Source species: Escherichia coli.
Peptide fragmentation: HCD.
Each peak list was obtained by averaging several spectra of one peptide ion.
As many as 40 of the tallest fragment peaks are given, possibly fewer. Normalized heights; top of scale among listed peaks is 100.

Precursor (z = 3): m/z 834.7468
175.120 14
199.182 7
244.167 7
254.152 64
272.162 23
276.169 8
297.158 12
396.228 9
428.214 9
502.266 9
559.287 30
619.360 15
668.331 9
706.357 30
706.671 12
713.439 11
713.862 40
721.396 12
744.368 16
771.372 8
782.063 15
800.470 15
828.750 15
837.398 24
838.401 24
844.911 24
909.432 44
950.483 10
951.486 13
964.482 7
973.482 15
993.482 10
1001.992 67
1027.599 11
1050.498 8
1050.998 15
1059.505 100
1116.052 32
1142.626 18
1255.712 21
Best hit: GTLIDGKEFDNSYTRGEPLSFR [high, 90%]
Monoisotopic mass: 2501.2187 Da | Backbone bonds with an ion: 11 of 21 | Protein match: FKBP-type peptidyl-prolyl cis-trans isomerase FkpA (fkpA, P45523) | Position in protein: 173-194 | Order taken from the database: G1-T2, F9-D10, N11-T14, R15-E17, P18-F21
Peak assignments:
175.120 14 y1
199.182 7 none
244.167 7 a3
254.152 64 b3-H2O
272.162 23 b3
276.169 8 none
297.158 12 none
396.228 9 none
428.214 9 none
502.266 9 none
559.287 30 none
619.360 15 y5
668.331 9 none
706.357 30 none
706.671 12 none
713.439 11 none
713.862 40 y12^2+
721.396 12 none
744.368 16 y19^3+
771.372 8 b14^2+
782.063 15 y20^3+
800.470 15 none
828.750 15 precursor-H2O^3+
837.398 24 none
838.401 24 none
844.911 24 y14^2+
909.432 44 y15^2+
950.483 10 none
951.486 13 none
964.482 7 y16-H2O^2+
973.482 15 y16^2+
993.482 10 y17-NH3^2+
1001.992 67 y17^2+
1027.599 11 none
1050.498 8 y18-H2O^2+
1050.998 15 y18-NH3^2+
1059.505 100 y18^2+
1116.052 32 y19^2+
1142.626 18 none
1255.712 21 none